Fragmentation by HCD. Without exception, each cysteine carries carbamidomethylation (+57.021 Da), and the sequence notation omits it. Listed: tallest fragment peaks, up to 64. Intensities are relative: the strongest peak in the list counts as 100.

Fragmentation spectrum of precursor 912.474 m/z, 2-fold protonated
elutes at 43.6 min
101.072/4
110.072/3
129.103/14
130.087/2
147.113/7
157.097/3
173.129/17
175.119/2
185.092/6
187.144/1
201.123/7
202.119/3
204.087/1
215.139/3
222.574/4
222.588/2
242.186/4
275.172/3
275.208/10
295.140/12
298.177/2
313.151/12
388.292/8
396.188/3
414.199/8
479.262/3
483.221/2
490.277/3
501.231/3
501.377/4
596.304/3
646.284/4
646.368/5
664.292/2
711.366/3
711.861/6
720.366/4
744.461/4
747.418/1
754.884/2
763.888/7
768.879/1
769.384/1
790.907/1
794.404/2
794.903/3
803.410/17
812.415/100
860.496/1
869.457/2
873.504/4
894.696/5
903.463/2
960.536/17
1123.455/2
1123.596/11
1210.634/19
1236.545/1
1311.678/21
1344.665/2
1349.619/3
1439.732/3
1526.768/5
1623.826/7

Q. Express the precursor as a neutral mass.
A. That works out to 1822.933 Da: (m/z − 1.00728) × 2.

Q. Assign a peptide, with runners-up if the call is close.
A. SLPSQTSYSENEILKK, 0.99

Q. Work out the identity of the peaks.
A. 101.072: immonium Q, 129.103: y1-H2O, 130.087: y1-NH3, 147.113: y1, 157.097: int PS-CO, 173.129: a2, 185.092: int PS, 201.123: b2, 242.186: int LK, 275.208: y2, 295.140: int PSQ-H2O, 298.177: b3, 313.151: int PSQ, 388.292: y3, 414.199: int PSQT, 501.231: int PSQTS, 501.377: y4, 596.304: b6-H2O, 664.292: int PSQTSY, 711.366: y12-H2O++, 711.861: y12-NH3++, 720.366: y12++, 744.461: y6, 754.884: y13-H2O++, 763.888: y13++, 803.410: y14-H2O++, 812.415: y14++, 873.504: y7, 903.463: p-H2O++, 960.536: y8, 1123.596: y9, 1210.634: y10, 1311.678: y11, 1439.732: y12, 1526.768: y13, 1623.826: y14